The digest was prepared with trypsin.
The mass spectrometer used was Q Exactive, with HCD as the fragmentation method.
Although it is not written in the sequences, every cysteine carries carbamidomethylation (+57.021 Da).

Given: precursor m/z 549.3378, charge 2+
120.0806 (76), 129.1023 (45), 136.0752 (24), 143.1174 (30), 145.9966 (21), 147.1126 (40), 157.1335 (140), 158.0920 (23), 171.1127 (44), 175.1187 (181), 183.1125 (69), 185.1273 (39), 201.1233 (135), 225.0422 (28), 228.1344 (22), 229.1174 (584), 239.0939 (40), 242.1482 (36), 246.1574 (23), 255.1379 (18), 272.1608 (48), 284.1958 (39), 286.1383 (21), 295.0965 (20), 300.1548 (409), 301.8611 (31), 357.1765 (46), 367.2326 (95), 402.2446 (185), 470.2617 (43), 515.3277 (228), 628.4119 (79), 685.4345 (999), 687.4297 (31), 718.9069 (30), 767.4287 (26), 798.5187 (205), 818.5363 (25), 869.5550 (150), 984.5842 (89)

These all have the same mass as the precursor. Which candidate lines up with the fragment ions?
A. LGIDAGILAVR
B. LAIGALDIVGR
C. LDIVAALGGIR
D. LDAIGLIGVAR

D
Ion types: b and y; matched: 6 for A, 3 for B, 6 for C and 12 for D.

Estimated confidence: 0.99
Matched peaks:
- int(IG-CO), 143.1174
- int(AI-CO), 157.1335
- y1-NH3, 158.0920
- int(IG), 171.1127
- y1, 175.1187
- int(AI), 185.1273
- a2, 201.1233
- int(GVA), 228.1344
- b2, 229.1174
- int(AIG), 242.1482
- y2, 246.1574
- a3, 272.1608
- int(IGL), 284.1958
- b3, 300.1548
- int(DAIG), 357.1765
- y4, 402.2446
- b5, 470.2617
- y5, 515.3277
- y6, 628.4119
- y7, 685.4345
- y8, 798.5187
- y9, 869.5550
- y10, 984.5842